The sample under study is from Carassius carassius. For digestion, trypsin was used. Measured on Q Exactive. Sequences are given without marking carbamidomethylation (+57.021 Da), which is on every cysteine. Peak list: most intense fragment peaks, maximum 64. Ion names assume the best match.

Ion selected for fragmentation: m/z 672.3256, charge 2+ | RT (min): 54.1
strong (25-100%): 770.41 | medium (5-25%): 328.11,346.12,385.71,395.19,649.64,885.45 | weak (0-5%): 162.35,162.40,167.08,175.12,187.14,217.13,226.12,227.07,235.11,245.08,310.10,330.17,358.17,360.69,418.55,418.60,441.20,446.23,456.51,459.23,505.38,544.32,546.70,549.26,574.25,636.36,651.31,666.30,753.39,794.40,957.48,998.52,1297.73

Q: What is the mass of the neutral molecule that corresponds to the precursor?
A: 1342.637 Da [(m/z − 1.00728) × 2].

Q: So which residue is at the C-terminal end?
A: The residue is arginine (R).

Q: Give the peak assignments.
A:
y_1: 175.12
y_4: 544.32
y_6: 770.41
y_6(2+): 385.71
y_7: 885.45
y_8: 998.52
b_2: 245.08
b_3: 346.12
b_5: 574.25
y_6-NH3: 753.39
b_2-H2O: 227.07
b_3-H2O: 328.11
b_4-H2O: 441.20
internal-DTL: 330.17

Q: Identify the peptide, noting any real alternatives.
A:
1. EDTLDPEQQLR (near certain, 99%)